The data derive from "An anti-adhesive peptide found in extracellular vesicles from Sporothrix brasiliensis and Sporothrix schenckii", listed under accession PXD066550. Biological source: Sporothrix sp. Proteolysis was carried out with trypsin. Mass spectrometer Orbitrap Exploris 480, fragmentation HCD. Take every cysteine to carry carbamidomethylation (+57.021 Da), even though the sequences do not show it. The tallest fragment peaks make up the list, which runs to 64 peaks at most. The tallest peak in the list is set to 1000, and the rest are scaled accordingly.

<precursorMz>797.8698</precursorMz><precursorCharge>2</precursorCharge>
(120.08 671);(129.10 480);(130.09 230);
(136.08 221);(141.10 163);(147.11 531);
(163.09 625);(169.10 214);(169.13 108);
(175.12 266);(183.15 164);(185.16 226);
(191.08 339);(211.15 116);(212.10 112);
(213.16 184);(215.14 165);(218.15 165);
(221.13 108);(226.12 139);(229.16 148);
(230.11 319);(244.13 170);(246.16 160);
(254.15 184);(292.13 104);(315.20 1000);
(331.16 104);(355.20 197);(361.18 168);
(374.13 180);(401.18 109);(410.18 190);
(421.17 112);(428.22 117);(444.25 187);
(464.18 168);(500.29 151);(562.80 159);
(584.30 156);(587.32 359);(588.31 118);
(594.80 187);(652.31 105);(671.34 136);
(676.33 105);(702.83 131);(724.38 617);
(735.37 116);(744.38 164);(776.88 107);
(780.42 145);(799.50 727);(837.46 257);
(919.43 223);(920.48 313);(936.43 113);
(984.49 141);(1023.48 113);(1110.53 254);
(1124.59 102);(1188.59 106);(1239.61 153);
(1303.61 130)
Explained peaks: 120.08: immonium F, 129.10: y1-H2O, 130.09: y1-NH3, 141.10: PA-CO internal, 147.11: y1, 163.09: a1, 169.10: PA internal, 191.08: b1, 218.15: y2, 226.12: QP internal, 292.13: b2, 315.20: y3, 410.18: HSGQ internal, 421.17: TDGF internal, 464.18: b4, 562.80: y11-CH4SO++, 587.32: y6, 594.80: y11++, 652.31: y12++, 702.83: y13++, 724.38: y7, 837.46: y8, 984.49: y9, 1124.59: y11-CH4SO, 1188.59: y11, 1239.61: y12-CH4SO, 1303.61: y12
Ranked matches:
1. (+43.01)-FTDGFM(+15.99)IHSGQPAK, probability 0.90
Modified residues: carbamylation on the N-terminus and oxidation on M6
Share of listed intensity explained: 53%
Backbone bonds with an ion: 11 of 13
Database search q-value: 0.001
Measured neutral mass: 1593.725 Da
Residues the ladder does not order: S9-Q11